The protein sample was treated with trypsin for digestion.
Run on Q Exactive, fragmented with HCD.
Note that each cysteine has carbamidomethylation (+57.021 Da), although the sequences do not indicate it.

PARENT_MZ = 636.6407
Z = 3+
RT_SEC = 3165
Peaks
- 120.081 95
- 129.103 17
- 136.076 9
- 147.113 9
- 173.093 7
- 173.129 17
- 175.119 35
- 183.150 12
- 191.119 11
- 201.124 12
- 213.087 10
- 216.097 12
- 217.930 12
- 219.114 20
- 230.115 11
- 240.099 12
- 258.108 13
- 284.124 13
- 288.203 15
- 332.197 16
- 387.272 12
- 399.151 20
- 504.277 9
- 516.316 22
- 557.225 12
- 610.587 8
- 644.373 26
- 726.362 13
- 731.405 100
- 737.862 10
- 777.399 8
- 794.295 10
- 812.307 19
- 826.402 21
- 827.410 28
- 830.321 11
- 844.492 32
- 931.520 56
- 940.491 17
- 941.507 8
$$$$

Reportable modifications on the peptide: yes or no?
No, nothing to report.

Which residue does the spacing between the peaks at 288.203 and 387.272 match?
Between the peaks lies a gap of 99.069, matching valine (V), for which the residue mass is 99.068.

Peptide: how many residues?
A total of 17 residues.

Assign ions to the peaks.
175.119 y1
288.203 y2
387.272 y3
516.316 y4
644.373 y5
731.405 y6
844.492 y7
931.520 y8
258.108 b2
830.321 b8
240.099 b2-H2O
812.307 b8-H2O
230.115 a2
173.129 internal SL-CO
201.124 internal SL
216.097 internal SQ
284.124 internal PAD
399.151 internal PADD
120.081 imm. F

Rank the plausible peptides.
QEPADDSSFSLSQEVLR (0.99)

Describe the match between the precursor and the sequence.
The expected m/z is 636.6376, making the error +4.9 ppm.

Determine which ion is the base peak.
m/z 731.405 is identified as y6, representing the last 6 residues (SQEVLR), charge 1+.